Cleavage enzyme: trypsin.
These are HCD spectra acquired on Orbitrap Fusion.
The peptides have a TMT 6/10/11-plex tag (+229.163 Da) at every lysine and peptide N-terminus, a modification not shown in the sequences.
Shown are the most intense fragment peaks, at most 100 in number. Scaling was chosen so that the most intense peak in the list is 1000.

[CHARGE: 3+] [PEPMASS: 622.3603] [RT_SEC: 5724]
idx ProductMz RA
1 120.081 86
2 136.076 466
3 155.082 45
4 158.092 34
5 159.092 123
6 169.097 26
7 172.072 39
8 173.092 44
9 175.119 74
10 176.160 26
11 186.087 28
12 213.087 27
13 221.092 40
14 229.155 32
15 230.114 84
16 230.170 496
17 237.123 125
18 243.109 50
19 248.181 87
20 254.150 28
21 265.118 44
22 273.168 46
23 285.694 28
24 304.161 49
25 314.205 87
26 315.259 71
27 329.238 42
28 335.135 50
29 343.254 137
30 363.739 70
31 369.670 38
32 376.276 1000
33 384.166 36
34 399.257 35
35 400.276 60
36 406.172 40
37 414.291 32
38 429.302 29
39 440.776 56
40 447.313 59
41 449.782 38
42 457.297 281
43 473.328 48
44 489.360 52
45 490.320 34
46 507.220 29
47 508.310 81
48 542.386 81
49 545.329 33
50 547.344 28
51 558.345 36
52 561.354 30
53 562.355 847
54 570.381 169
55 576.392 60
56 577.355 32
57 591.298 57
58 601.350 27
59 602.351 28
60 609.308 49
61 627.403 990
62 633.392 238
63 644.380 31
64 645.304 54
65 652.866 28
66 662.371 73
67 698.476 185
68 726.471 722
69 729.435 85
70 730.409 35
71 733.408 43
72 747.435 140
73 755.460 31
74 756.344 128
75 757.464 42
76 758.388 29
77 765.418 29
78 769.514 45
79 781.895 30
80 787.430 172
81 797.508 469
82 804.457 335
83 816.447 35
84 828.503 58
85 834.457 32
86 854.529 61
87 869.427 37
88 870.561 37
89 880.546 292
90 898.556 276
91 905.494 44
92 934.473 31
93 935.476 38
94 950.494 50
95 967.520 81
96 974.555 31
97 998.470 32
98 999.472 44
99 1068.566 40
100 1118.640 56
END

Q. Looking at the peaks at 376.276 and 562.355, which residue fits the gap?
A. Gap: 186.079 | Match: tryptophan (W) | Residue mass: 186.079

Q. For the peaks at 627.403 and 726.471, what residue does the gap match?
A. The gap comes to 99.068. The residue that fits is valine (V), residue mass 99.068.

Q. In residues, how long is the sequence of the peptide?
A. The peptide is 13 residues long.

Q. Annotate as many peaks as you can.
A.
* 376.276 = y1 +K
* 562.355 = y2 +W
* 633.392 = y3 +A
* 747.435 = y4 +N
* 804.457 = y5 +G
* 967.520 = y6 +Y
* 1068.566 = y7 +T
* 343.254 = b1 +I
* 457.297 = b2 +N
* 570.381 = b3 +L
* 627.403 = b4 +G
* 726.471 = b5 +V
* 797.508 = b6 +A
* 898.556 = b7 +T
* 1118.640 = b9 +YG
* 545.329 = y2-NH3
* 273.168 = y2-NH3++
* 730.409 = y4-NH3
* 787.430 = y5-NH3
* 950.494 = y6-NH3
* 880.546 = b7-H2O
* 315.259 = a1
* 429.302 = a2
* 542.386 = a3
* 698.476 = a5
* 769.514 = a6
* 870.561 = a7
* 155.082 = int. AT-H2O
* 158.092 = int. NA-CO
* 172.072 = int. GN
* 173.092 = int. AT
* 186.087 = int. NA
* 221.092 = int. YG
* 237.123 = int. TY-CO
* 243.109 = int. GNA
* 265.118 = int. TY
* 335.135 = int. YGN
* 406.172 = int. YGNA
* 136.076 = imm Y
* 159.092 = imm W
* 230.170 = intact tag

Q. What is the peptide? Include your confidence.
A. INLGVATYGNAWK, 0.99

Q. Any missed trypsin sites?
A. No missed cleavages.

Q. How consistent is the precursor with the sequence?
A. Error -1.2 ppm vs. calculated m/z 622.3610.

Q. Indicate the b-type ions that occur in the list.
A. b1, b2, b3, b4, b5, b6, b7 and b9.